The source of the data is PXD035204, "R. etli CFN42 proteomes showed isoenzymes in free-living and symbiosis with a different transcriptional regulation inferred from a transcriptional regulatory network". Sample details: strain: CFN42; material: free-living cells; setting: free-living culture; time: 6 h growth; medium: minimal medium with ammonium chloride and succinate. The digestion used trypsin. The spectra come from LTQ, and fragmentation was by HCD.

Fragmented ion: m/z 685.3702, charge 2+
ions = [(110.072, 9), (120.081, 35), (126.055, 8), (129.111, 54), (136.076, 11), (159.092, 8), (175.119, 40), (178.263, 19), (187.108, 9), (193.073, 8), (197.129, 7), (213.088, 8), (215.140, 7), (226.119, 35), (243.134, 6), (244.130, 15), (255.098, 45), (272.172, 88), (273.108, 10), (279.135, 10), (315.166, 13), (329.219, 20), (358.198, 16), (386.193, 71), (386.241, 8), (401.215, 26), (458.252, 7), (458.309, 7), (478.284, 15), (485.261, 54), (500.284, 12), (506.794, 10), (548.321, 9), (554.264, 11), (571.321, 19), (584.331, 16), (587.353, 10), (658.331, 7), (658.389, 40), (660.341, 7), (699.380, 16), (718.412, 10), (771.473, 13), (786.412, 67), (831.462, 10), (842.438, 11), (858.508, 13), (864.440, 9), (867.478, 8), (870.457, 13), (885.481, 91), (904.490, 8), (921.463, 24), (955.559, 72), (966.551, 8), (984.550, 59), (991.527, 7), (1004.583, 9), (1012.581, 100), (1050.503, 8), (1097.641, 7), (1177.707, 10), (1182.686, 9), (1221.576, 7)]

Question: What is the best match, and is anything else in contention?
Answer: (+42.01)-TEIVVSQAVEPR [confident, 99%]

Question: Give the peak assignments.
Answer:
y1	175.119
internal EI-CO	215.140
internal EI	243.134
b2-H2O	255.098
y2	272.172
b2	273.108
internal VSQ	315.166
a3	358.198
b3	386.193
y3	401.215
b4	485.261
y4	500.284
y5	571.321
b5	584.331
y6	699.380
y7	786.412
y8-H2O	867.478
b8	870.457
y8	885.481
y9	984.550
y10	1097.641
Likely interfering peptide: VSGLGPSIAEAIVR [z=2] - b2 187.108, b3 244.130, y4 458.309, y5 587.353, y6 658.389, y7 771.473, y8 858.508, y9 955.559, y10 1012.581, y12 1182.686